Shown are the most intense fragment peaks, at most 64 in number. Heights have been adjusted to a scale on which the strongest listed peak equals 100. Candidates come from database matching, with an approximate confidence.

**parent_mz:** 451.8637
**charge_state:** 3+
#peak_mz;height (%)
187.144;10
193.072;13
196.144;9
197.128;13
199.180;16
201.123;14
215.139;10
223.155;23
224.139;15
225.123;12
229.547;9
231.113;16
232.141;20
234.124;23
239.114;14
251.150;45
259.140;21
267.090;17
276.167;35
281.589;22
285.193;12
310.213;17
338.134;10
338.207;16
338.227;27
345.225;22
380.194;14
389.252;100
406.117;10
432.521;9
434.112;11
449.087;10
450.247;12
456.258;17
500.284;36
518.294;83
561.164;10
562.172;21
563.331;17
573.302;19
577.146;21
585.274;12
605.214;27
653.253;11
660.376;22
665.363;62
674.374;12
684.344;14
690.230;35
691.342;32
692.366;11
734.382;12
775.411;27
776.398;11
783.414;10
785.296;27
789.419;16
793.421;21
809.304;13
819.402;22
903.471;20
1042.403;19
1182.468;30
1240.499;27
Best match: IHEQQFELTR and an iron(III) ion in place of three protons (+52.911 Da), position not fixed by the fragments (strong, 90%)
Neutral mass: 1352.569 Da
Fragment assignments: 276.167: y2+, 389.252: y3+, 518.294: y4+, 665.363: y5+, 793.421: y6+, 1240.499: y9+, 251.150: b2+, 561.164: b4+, 259.140: y2-NH3+, 500.284: y4-H2O+, 775.411: y6-H2O+, 776.398: y6-NH3+, 903.471: y7-H2O+, 223.155: a2+

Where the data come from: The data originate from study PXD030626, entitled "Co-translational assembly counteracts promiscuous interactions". The sample material stems from Saccharomyces cerevisiae. Recorded for this sample: material: affinity pull-down eluate. Enzyme used for proteolysis: trypsin. Data were collected on Orbitrap Fusion Lumos. Charge deconvolution was applied to those fragments whose charge was readable.